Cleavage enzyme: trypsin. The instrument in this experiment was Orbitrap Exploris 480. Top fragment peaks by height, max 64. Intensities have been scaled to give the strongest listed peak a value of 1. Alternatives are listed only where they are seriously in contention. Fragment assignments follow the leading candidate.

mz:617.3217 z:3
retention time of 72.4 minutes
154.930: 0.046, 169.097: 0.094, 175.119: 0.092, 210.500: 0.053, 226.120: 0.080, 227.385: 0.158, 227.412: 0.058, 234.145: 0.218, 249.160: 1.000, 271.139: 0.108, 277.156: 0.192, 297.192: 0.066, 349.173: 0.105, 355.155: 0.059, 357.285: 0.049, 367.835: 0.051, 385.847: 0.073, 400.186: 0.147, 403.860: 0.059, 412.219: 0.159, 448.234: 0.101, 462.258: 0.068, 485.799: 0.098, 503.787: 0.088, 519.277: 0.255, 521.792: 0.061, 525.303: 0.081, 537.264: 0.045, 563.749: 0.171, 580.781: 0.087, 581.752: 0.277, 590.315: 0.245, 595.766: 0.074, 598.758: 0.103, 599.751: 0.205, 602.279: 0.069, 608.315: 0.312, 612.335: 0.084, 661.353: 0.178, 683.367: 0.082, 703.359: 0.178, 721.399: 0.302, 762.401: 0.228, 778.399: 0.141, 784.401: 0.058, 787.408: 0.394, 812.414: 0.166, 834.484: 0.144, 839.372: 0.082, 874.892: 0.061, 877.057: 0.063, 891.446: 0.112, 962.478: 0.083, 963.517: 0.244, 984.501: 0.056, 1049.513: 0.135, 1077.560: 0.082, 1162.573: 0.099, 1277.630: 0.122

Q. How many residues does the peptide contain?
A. 18 residues long.

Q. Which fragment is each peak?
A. 234.145: y(2) +SK | 349.173: y(3) +D | 462.258: y(4) +I | 519.277: y(5) +G | 590.315: y(6) +A | 661.353: y(7) +A | 762.401: y(8) +T | 891.446: y(9) +E | 962.478: y(10) +A | 1049.513: y(11) +S | 1277.630: y(13) +DL | 703.359: y(14)++ +K | 787.408: y(16)++ +PA | 277.156: b(2) +YI | 778.399: y(16)-H2O++ | 249.160: a(2) | 169.097: int PA | 297.192: int PAK | 412.219: int PAKD | 525.303: int PAKDL | 612.335: int PAKDLS

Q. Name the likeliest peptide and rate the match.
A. YIPAKDLSAETAAGIDSK
Chance of being right: 0.99
Not ruled out: n/a

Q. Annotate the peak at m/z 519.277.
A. Peak m/z 519.277 -> y(5): the last 5 residues (GIDSK), charge 1+.

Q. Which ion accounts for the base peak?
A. m/z 249.160, ion a(2), the first 2 residues (YI), charge 1+, minus CO.

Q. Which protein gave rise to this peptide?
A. Pneumococcal histidine triad protein D (phtD, A0A0H2ZP82), residues 407 to 424; the same sequence is also encoded elsewhere (other genes: 1).

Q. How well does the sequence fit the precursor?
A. The error is -2.0 ppm relative to the theoretical m/z of 617.3229.